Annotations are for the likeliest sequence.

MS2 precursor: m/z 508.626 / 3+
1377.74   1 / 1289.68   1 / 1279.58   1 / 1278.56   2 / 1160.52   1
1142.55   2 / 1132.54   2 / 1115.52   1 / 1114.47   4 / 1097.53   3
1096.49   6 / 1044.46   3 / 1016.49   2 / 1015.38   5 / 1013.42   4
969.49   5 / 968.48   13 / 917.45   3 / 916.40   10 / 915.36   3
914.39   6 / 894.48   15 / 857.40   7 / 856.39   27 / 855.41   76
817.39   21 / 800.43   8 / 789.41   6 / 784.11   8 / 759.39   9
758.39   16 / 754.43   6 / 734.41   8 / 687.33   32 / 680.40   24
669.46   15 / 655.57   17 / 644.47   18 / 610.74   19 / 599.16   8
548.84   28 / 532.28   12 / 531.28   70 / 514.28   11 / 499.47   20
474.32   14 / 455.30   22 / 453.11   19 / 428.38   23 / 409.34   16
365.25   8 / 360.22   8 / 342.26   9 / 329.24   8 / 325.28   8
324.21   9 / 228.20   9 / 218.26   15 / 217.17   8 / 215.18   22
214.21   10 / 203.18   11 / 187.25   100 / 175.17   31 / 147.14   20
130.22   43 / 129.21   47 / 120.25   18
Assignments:
* 175.17 = y1
* 360.22 = y3
* 474.32 = y4
* 531.28 = y5
* 687.33 = y7
* 758.39 = y8
* 855.41 = y9
* 968.48 = y10
* 548.84 = y11^2
* 655.57 = y13^2
* 215.18 = b2
* 329.24 = b3
* 669.46 = b6
* 894.48 = b9
* 342.26 = y3-H2O
* 514.28 = y5-NH3
* 187.25 = a2
* 428.38 = y9^2 or b4
* 532.28 = y5 M+1
* 759.39 = y8 M+1
* 856.39 = y9 M+1
* 969.49 = y10 M+1
Shortlist: {"TLNVKIPAGVGNGQR": "99%"}
Modified residues: none
Molecular formula: C65H114N22O20
Monoisotopic mass: 1522.8580 Da
Explained intensity: 54%
Bonds covered: 12 of 14
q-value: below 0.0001

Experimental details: The protease used was trypsin. The instrument in this experiment was Orbitrap Fusion; ions were fragmented by HCD. MS2 resolution: low (0.5 m/z tolerance).